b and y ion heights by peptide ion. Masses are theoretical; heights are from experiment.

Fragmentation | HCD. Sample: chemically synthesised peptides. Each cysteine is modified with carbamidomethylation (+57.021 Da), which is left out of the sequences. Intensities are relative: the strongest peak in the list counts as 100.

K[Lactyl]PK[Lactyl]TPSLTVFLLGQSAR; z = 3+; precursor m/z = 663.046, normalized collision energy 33
175.119	14	y1
246.156	4	y2
298.176	4	b2
333.188	6	y3
392.216	2	b6 2+
461.247	9	y4
498.292	6	b3
499.282	16	b8 2+
518.268	100	y5
599.340	20	b4
622.350	2	b10 2+
631.352	68	y6
696.393	4	b5
744.436	35	y7
783.425	10	b6
891.505	47	y8
896.509	10	b7
990.573	7	y9
997.556	19	b8
1091.621	4	y10
1096.625	21	b9
1243.693	7	b10

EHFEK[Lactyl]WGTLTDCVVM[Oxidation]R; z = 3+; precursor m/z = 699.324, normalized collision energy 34
175.119	100	y1
267.109	79	b2
322.154	30	y2
340.665	52	y5 2+
414.177	24	b3
421.223	68	y3
520.291	38	y4
543.220	25	b4
544.246	8	b8 2+
743.336	83	b5
929.415	45	b6
986.437	24	b7
1087.484	33	b8
1167.550	50	y10

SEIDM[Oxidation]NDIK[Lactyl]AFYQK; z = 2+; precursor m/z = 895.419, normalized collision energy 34
147.113	42	y1
217.082	100	b2
275.171	34	y2
330.166	7	b3
438.235	65	y3
445.193	11	b4
585.303	57	y4
656.340	68	y5
821.298	10	b7
856.456	60	y6
969.540	21	y7
1084.567	21	y8
1198.610	23	y9
1460.673	15	y11

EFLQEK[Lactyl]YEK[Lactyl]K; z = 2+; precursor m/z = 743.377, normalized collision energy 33
147.113	100	y1
277.118	14	b2
347.229	18	y2
390.202	3	b3
476.271	6	y3
484.750	3	y6 2+
639.335	14	y4
647.304	3	b5
670.324	2	b9 2+
839.451	11	y5
847.420	3	b6
968.494	24	y6
1096.552	11	y7
1209.636	7	y8
1339.642	33	b9

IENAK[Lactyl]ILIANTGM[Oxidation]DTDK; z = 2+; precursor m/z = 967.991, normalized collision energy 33
147.113	12	y1
243.134	54	b2
262.140	9	y2
357.177	60	b3
363.187	16	y3
428.214	51	b4
478.214	19	y4
625.250	12	y5
628.330	56	b5
682.271	30	y6
741.414	36	b6
783.319	31	y7
854.498	11	b7
897.362	52	y8
968.399	76	y9
1081.483	62	y10
1194.567	100	y11
1307.651	66	y12
1507.767	12	y13

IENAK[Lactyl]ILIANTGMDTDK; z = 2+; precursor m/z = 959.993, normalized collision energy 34
147.113	16	y1
243.134	35	b2
262.140	10	y2
357.177	50	b3
363.187	23	y3
428.214	38	b4
478.214	28	y4
609.255	17	y5
628.330	33	b5
666.276	40	y6
741.414	22	b6
767.324	35	y7
854.498	8	b7
881.367	41	y8
952.404	100	y9
1065.488	65	y10
1178.572	93	y11
1291.656	56	y12
1491.772	15	y13

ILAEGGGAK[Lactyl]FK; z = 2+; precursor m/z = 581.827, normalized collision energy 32
147.113	5	y1
227.175	73	b2
294.181	10	y2
298.213	17	b3
311.682	1	y5 2+
340.192	1	y6 2+
368.703	1	y7 2+
427.255	3	b4
433.224	2	y8 2+
468.743	2	y9 2+
494.297	12	y3
525.285	1	y10 2+
565.334	6	y4
622.356	7	y5
669.357	1	b8
679.377	11	y6
736.399	54	y7
865.441	36	y8
936.479	100	y9
1016.541	1	b10
1049.563	15	y10

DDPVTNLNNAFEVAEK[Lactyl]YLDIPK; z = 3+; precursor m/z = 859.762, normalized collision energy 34
147.113	20	y1
231.061	5	b2
244.166	100	y2
328.114	20	b3
357.250	14	y3
427.182	9	b4
472.277	16	y4
474.774	2	y7 2+
528.230	5	b5
585.361	11	y5
642.273	3	b6
748.424	17	y6
755.357	11	b7
869.400	2	b8
948.540	11	y7
983.443	3	b9
1054.480	11	b10
1077.583	13	y8
1148.620	22	y9
1201.548	3	b11
1247.688	7	y10
1330.591	4	b12
1376.731	8	y11
1429.659	4	b13
1523.799	3	y12

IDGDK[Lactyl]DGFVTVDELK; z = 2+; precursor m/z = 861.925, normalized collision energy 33
147.113	20	y1
229.118	35	b2
260.197	27	y2
286.140	11	b3
389.239	16	y3
401.167	16	b4
504.266	57	y4
504.274	57	y9 2+
601.283	11	b5
603.335	31	y5
661.846	4	y11 2+
704.383	88	y6
716.310	7	b6
773.331	4	b7
803.451	63	y7
805.383	5	y14 2+
920.400	5	b8
950.519	23	y8
1007.541	87	y9
1019.468	28	b9
1122.568	100	y10
1322.684	23	y11
1437.711	6	y12
1494.732	18	y13
1609.759	15	y14